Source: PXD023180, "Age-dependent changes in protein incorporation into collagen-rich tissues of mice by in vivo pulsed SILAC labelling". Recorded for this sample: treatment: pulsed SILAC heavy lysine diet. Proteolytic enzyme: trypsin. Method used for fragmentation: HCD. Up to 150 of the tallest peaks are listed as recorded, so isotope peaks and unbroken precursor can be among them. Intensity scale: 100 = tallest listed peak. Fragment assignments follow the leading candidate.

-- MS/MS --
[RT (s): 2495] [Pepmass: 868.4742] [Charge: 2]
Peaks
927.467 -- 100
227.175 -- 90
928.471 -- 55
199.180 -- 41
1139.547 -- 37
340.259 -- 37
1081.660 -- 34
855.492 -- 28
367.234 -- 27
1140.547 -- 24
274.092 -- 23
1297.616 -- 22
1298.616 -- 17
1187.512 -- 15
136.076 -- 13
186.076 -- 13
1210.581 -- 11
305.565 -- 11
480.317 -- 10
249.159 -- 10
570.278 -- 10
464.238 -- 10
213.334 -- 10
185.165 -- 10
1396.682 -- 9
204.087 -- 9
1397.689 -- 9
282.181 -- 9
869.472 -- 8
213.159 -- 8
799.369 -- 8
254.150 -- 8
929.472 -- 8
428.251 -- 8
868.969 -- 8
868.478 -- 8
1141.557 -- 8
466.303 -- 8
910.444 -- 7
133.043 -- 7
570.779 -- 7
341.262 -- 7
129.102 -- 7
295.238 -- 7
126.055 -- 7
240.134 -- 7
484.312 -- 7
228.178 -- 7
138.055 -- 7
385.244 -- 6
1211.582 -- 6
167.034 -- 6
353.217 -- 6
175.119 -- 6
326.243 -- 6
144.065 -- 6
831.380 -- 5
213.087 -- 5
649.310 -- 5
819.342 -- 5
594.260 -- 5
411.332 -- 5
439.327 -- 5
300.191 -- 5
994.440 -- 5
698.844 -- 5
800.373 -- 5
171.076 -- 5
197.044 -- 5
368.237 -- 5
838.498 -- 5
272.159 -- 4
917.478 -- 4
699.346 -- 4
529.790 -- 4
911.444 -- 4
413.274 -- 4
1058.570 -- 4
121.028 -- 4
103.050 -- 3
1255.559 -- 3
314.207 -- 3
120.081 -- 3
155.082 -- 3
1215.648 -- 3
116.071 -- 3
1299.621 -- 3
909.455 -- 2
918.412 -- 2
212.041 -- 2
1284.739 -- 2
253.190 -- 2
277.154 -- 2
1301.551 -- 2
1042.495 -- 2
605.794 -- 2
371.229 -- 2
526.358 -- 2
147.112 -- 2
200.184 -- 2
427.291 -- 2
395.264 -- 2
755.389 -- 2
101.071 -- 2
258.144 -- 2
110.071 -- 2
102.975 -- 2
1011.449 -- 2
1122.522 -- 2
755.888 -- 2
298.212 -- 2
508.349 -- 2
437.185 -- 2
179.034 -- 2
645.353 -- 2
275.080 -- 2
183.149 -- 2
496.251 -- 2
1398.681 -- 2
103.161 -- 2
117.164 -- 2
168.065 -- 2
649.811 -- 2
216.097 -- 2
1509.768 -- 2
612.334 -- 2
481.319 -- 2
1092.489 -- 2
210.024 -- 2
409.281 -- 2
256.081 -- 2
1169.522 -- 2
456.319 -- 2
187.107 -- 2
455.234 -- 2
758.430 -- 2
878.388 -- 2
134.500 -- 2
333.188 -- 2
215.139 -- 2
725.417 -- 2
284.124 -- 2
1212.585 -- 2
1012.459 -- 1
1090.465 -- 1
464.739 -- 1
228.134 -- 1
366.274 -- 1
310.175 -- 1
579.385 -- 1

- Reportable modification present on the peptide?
  None to report.

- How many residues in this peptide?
  Peptide length = 15 residues.

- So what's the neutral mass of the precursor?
  1734.934 Da, calculated as (m/z − 1.00728) × 2.

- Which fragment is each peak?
  147.112: y1 +K | 310.175: y2 +Y | 927.467: y7 | 464.238: y7²⁺ | 1042.495: y8 +D | 1139.547: y9 +P | 570.278: y9²⁺ | 1210.581: y10 +A | 605.794: y10²⁺ | 1297.616: y11 +S | 649.310: y11²⁺ | 1396.682: y12 +V | 698.844: y12²⁺ | 1509.768: y13 +I | 755.389: y13²⁺ | 227.175: b2 +LL | 340.259: b3 +I | 439.327: b4 +V | 526.358: b5 +S | 129.102: y1-H2O | 909.455: y7-H2O | 910.444: y7-NH3 | 455.234: y7-H2O²⁺ | 1122.522: y9-NH3 | 508.349: b5-H2O | 579.385: b6-H2O | 199.180: a2 | 411.332: a4 | 868.478: parent²⁺ | 185.165: internal-IV-CO | 187.107: internal-VS | 213.087: internal-PD | 213.159: internal-IV | 240.134: internal-VSA-H2O | 258.144: internal-VSA | 282.181: internal-IVS-H2O | 284.124: internal-APD | 300.191: internal-IVS | 326.243: internal-LIV | 371.229: internal-IVSA | 413.274: internal-LIVS | 136.076: imm(Y) | 200.184: a2 isotope | 228.178: b2 isotope | 341.262: b3 isotope | 464.739: y7²⁺ isotope | 570.779: y9²⁺ isotope | 649.811: y11²⁺ isotope | 699.346: y12²⁺ isotope | 755.888: y13²⁺ isotope | 868.969: parent²⁺ isotope | 869.472: parent²⁺ 2nd isotope | 911.444: y7-NH3 isotope | 928.471: y7 isotope | 929.472: y7 2nd isotope | 1140.547: y9 isotope | 1141.557: y9 2nd isotope | 1211.582: y10 isotope | 1212.585: y10 2nd isotope | 1298.616: y11 isotope | 1299.621: y11 2nd isotope | 1397.689: y12 isotope | 1398.681: y12 2nd isotope

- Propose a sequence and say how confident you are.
  LLIVSAPDPSNRYYK
P(correct): 0.99
Close rivals: none

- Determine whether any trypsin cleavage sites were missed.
  n = 1; after R12.